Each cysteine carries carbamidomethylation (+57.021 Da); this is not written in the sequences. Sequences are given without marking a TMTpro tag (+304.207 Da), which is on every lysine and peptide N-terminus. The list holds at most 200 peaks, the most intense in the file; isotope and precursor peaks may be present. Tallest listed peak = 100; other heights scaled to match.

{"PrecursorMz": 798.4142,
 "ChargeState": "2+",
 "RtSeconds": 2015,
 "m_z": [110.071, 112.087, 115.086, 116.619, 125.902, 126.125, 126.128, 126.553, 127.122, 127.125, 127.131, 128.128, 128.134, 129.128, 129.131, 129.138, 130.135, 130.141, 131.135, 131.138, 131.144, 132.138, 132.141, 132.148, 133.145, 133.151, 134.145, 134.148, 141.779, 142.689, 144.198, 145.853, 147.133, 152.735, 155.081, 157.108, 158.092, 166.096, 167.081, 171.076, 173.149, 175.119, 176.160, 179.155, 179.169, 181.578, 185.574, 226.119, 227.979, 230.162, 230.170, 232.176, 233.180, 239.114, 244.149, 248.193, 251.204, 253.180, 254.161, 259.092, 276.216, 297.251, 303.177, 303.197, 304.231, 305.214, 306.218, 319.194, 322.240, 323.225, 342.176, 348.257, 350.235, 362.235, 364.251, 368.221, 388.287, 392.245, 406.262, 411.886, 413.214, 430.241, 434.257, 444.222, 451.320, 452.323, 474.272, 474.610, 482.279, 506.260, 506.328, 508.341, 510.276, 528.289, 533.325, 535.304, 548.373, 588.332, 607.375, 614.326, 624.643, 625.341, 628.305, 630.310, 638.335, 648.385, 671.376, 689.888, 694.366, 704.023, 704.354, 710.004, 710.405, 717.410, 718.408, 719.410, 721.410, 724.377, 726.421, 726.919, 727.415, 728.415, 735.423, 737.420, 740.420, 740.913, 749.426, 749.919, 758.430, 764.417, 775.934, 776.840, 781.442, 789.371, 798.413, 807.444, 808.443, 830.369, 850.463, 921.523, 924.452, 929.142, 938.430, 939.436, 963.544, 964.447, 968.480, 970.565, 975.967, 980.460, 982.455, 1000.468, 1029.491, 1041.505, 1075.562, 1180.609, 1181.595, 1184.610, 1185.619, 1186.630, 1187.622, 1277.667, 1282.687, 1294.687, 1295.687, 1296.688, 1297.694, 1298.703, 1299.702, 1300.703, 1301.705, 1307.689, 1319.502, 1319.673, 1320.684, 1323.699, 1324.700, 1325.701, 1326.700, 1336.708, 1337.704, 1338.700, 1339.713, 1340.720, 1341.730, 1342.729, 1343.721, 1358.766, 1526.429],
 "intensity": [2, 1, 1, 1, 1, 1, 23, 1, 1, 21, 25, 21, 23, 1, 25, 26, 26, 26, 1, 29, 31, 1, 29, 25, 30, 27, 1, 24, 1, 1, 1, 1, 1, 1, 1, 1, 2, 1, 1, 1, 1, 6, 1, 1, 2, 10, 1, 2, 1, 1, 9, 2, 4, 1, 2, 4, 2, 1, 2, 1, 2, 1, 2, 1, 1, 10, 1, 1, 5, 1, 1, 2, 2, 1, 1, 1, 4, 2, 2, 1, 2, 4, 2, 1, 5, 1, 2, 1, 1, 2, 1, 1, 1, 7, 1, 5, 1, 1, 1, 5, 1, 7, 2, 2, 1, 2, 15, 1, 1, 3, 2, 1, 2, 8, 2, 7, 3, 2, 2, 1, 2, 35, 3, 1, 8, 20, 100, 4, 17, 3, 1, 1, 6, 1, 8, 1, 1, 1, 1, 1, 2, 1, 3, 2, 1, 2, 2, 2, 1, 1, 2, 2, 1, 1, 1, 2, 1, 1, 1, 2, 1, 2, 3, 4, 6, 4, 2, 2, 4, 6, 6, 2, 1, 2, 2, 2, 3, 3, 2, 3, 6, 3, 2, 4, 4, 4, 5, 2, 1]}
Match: TELS[Phospho]PRPGAAGR - very strong
Formula: C58[13C]7H112N19[15N]2O23P; Calculated monoisotopic mass: 1594.8153 Da; Error: -0.9 ppm; Matched intensity: 60%; Backbone bonds with an ion: 7 of 11; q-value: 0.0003; Taxon: Mus musculus; Residues the ladder does not order: P5-R6, P7-A9, A10-G11
Peak annotations:
  112.087 R-NH3 immonium
  126.125 reporter ion
  126.128 reporter ion
  127.122 reporter ion
  127.125 reporter ion
  127.131 reporter ion
  128.128 reporter ion
  128.134 reporter ion
  129.128 reporter ion
  129.131 reporter ion
  129.138 reporter ion
  130.135 reporter ion
  130.141 reporter ion
  131.135 reporter ion
  131.138 reporter ion
  131.144 reporter ion
  132.138 reporter ion
  132.141 reporter ion
  132.148 reporter ion
  133.145 reporter ion
  133.151 reporter ion
  134.145 reporter ion
  134.148 reporter ion
  157.108 y1-H2O
  158.092 y1-NH3
  175.119 y1
  226.119 internal-PGA
  303.177 y3
  305.214 intact tag
  306.218 intact tag isotope
  406.262 b1
  482.279 y10-H3PO4++
  528.289 y6
  535.304 b2
  648.385 b3
  717.410 b4-H3PO4
  718.408 b4-H3PO4 isotope
  749.426 p-H3PO4++
  764.417 y8-NH3
  781.442 y8
  798.413 p++
  850.463 y9-H3PO4
  963.544 y10-H3PO4
  970.565 b6-H3PO4

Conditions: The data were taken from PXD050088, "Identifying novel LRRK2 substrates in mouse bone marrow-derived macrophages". The sample is from Mus musculus. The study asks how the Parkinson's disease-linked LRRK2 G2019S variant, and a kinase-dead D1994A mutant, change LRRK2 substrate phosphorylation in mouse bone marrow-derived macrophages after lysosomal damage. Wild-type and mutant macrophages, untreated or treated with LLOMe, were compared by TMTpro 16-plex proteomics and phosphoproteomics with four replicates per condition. The sample: material: bone marrow-derived macrophages. Cleaved with trypsin. Peptides were fragmented with HCD and the spectra were recorded on Orbitrap Eclipse.